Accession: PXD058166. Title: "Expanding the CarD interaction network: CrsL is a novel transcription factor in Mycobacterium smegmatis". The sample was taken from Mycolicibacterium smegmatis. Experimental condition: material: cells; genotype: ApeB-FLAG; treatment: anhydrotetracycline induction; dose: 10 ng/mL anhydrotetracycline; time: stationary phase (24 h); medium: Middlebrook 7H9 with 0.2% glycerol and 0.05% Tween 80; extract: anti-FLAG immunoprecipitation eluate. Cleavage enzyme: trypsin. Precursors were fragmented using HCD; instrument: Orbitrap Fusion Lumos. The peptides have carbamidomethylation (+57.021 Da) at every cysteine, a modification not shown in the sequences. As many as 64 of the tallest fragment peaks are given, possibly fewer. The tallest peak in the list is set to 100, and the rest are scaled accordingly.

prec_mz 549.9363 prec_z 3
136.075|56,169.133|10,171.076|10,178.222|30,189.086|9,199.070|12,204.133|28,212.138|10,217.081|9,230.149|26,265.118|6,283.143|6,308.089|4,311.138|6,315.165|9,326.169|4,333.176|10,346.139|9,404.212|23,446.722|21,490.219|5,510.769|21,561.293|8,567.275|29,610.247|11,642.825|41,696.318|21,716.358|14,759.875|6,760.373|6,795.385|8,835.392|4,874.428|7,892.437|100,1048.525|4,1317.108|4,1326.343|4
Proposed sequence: ESFYTKPVEYAEGK - near certain, 99%
Formula: C76H110N16O25 | Monoisotopic mass: 1646.7828 Da | Precursor mass error: +2.6 ppm | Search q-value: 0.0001 | Taxon: Mycolicibacterium smegmatis | Order taken from the database: G13-K14
Assignments:
ion	m/z
immonium Y	136.075
a2+	189.086
b2-H2O+	199.070
y2+	204.133
int TK-H2O	212.138
b2+	217.081
int TK	230.149
int YT	265.118
int FY-CO	283.143
int FY	311.138
y3-H2O+	315.165
int PVE	326.169
y3+	333.176
b3-H2O+	346.139
y4+	404.212
y8++	446.722
y9++	510.769
y10++	561.293
y5+	567.275
b5-H2O+	610.247
y11++	642.825
y6+	696.318
y12++	716.358
y13++	759.875
y13++ isotope	760.373
y7+	795.385
b7-H2O+	835.392
y8-H2O+	874.428
y8+	892.437